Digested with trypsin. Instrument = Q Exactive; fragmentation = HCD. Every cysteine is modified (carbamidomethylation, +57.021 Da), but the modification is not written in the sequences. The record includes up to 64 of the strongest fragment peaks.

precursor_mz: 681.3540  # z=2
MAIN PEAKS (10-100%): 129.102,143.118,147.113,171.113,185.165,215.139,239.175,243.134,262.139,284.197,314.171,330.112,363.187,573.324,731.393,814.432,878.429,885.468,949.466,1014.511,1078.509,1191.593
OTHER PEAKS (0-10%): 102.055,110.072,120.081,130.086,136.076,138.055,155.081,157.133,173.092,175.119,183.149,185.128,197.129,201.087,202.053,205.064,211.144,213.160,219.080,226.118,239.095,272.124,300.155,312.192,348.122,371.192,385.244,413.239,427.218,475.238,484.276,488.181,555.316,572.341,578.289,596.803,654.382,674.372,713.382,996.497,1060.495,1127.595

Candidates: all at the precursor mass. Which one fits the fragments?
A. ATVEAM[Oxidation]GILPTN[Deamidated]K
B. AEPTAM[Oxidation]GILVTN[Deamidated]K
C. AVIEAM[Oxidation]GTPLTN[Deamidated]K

C

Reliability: 99%
What each peak is: 147.113: y(1), 262.139: y(2), 363.187: y(3), 573.324: y(5), 674.372: y(6), 731.393: y(7), 878.429: y(8), 949.466: y(9), 475.238: y(9)^2, 1078.509: y(10), 1191.593: y(11), 171.113: b(2), 284.197: b(3), 413.239: b(4), 484.276: b(5), 129.102: y(1)-H2O, 130.086: y(1)-NH3, 555.316: y(5)-H2O, 713.382: y(7)-H2O, 814.432: y(8)-CH4SO, 885.468: y(9)-CH4SO, 1014.511: y(10)-CH4SO, 1060.495: y(10)-H2O, 1127.595: y(11)-CH4SO, 143.118: a(2), 385.244: a(4), 173.092: internal EA-CO, 183.149: internal PL-CO, 185.165: internal VI-CO, 197.129: internal LT-H2O, 201.087: internal EA, 205.064: internal M[Oxidation]G, 211.144: internal PL, 213.160: internal VI, 215.139: internal LT, 219.080: internal AM[Oxidation], 243.134: internal IE, 312.192: internal TPL, 314.171: internal IEA, 330.112: internal EAM[Oxidation]-H2O, 348.122: internal EAM[Oxidation], 427.218: internal PLTN[Deamidated], 102.055: immonium E